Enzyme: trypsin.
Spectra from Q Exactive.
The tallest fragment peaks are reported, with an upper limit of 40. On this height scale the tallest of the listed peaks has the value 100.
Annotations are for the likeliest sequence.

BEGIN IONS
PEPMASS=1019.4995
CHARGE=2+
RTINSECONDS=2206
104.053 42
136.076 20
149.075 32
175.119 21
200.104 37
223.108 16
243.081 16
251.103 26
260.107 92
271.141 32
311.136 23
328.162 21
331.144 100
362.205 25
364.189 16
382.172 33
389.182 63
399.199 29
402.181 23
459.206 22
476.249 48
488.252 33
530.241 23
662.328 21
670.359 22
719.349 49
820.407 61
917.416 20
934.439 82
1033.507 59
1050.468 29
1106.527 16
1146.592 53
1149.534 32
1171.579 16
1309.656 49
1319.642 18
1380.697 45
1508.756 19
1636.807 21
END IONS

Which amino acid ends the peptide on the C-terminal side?
Lysine, i.e. K.

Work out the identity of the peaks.
mz,ion
362.205,y4
476.249,y5 +N
662.328,y6 +W
719.349,y7 +G
934.439,y9 +NT
1033.507,y10 +V
1146.592,y11 +L
1309.656,y12 +Y
1380.697,y13 +A
1508.756,y14 +Q
1636.807,y16 +GA
260.107,b2 +MQ
331.144,b3 +A
402.181,b4 +A
459.206,b5 +G
530.241,b6 +A
1319.642,b13
917.416,y9-17
243.081,b2-17
200.104,QA internal
271.141,QAA internal
328.162,QAAG internal
104.053,immonium M
136.076,immonium Y

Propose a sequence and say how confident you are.
MQAAGAQAYLVNTGWNGTGK 99%

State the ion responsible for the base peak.
At m/z 331.144: b3, corresponding to the first 3 residues (MQA), charge 1+.

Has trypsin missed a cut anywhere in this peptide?
There are none.

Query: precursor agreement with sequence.
Calculated m/z: 1019.4942; error: +5.2 ppm.

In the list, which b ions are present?
b2, b3, b4, b5, b6 and b13.